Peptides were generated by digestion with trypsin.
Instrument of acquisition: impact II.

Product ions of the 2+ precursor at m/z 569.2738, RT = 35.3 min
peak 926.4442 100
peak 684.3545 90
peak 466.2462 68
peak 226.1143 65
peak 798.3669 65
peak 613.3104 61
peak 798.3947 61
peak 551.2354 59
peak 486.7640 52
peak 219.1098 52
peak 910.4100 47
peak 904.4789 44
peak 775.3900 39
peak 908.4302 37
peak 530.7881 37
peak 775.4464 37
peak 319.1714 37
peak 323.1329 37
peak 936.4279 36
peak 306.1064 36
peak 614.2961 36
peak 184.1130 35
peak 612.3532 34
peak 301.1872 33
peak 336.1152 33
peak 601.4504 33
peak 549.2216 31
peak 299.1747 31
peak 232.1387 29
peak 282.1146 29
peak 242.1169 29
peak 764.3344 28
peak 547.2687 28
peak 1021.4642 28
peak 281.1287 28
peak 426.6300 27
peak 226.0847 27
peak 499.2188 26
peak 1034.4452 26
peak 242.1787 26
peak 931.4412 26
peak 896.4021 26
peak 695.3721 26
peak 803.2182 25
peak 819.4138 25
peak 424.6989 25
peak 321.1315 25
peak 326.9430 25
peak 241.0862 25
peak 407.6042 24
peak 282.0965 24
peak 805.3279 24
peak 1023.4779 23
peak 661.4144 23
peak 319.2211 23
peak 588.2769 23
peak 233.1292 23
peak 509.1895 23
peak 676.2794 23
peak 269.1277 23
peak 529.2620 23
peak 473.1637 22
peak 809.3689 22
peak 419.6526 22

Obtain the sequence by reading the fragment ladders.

Given a precursor m/z of 569.2738 and a charge of 2+, the neutral mass equals 1136.533 Da.

From the C-terminus, the y series, with water plus one proton (19.018) as its origin:
y2 232.1387: +213.1209 = a gap that fits G + R, or N + V (order open)
y3 319.1714: +87.0327 = S
y4 466.2462: +147.0748 = F
y5 613.3104: +147.0642 = F
y6 684.3545: +71.0441 = A
y7 798.3947: +114.0402 = N
y8 926.4442: +128.0495 = Q
Subtract the last y ion from the whole peptide (MH+): 211.10 = a gap that fits N + P (order open)

These steps get as far as <gap 211.10>QNAFFS<gap 213.1209>, leaving the gaps open.

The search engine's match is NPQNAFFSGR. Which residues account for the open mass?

The gap of 211.10 is NP, calculated 211.096.
The gap of 213.1209 is GR, calculated 213.123.
The whole peptide comes to 1136.536 Da, against 1136.533 measured.

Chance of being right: 99%
Identified fragments: 232.14 is y2, 319.17 is y3, 323.13 is b3-NH3, 466.25 is y4, 613.31 is y5, 684.35 is y6, 798.39 is y7, 908.43 is y8-H2O, 926.44 is y8